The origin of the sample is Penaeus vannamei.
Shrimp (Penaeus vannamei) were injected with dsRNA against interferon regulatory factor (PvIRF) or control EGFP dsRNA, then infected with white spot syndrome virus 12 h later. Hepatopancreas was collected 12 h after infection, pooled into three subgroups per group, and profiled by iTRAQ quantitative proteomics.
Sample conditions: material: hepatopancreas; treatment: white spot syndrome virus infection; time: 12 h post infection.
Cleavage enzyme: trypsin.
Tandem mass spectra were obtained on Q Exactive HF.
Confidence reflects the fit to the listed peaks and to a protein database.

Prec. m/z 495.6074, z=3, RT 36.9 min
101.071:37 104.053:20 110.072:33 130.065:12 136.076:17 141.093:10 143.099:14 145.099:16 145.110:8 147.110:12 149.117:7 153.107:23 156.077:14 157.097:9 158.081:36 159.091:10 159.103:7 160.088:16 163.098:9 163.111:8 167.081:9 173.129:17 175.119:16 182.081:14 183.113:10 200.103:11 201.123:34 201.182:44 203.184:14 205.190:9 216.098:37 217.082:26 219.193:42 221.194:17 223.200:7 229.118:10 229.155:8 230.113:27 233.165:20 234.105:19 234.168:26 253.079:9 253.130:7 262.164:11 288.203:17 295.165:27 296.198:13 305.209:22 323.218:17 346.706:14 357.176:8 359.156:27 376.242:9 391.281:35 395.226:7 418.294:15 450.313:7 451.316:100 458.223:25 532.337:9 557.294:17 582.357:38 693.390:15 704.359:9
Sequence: TQEVVFAQMK(itraq8) (confidence 0.99)
Formula: C59[13C]7H109N16[15N]O19S; Calculated monoisotopic mass: 1483.8012 Da; Precursor neutral mass: 1483.800 Da; Stretches of unproven order: T1-Q2, A7-Q8
Interpreted peaks: y1 = 451.316, y2 = 582.357, Imm-Q = 101.071, b3 = 359.156, b2 = 230.113, b4 = 458.223, Imm-M = 104.053, b5 = 557.294, y3-NH3 = 693.390, b6 = 704.359, int QEV = 357.176